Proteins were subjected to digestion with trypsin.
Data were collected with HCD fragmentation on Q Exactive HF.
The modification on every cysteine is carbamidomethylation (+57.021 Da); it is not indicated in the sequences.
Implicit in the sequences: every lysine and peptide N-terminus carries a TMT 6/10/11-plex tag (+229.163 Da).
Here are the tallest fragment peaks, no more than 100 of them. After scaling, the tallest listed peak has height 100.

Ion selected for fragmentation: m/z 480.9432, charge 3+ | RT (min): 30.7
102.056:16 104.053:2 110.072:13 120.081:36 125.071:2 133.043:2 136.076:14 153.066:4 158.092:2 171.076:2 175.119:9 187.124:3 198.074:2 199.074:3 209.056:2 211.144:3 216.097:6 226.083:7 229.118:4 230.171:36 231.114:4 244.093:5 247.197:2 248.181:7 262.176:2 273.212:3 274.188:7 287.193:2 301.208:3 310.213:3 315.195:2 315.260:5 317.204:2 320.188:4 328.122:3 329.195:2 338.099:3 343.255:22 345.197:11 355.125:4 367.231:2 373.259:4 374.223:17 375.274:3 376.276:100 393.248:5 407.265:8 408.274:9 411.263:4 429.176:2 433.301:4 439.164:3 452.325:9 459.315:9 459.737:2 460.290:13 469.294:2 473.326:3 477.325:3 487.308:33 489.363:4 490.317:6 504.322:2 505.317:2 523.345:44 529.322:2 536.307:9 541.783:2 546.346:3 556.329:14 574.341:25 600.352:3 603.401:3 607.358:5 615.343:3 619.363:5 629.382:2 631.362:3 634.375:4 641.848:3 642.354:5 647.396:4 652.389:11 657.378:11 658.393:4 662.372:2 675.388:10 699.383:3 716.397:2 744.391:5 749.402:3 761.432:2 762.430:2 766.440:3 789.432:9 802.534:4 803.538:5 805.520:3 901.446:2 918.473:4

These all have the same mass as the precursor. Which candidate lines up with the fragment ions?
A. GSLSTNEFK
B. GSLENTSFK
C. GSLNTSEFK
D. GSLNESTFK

Selected: A, GSLSTNEFK. Compare the matched b and y ions: 11 for A, 7 for B, 9 for C and 7 for D.

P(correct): 99%
Peak assignments:
102.056	imm. E
120.081	imm. F
216.097	internal TN
226.083	internal NE-H2O
230.171	tag ion
244.093	internal NE
262.176	y2 2+
287.193	b1
374.223	b2
376.276	y1
459.315	a3
469.294	b3-H2O
487.308	b3
523.345	y2
546.346	a4
556.329	b4-H2O
574.341	b4
634.375	y3-H2O
647.396	a5
652.389	y3
657.378	b5-H2O
675.388	b5
749.402	y4-NH3
761.432	a6
789.432	b6
901.446	b7-NH3
918.473	b7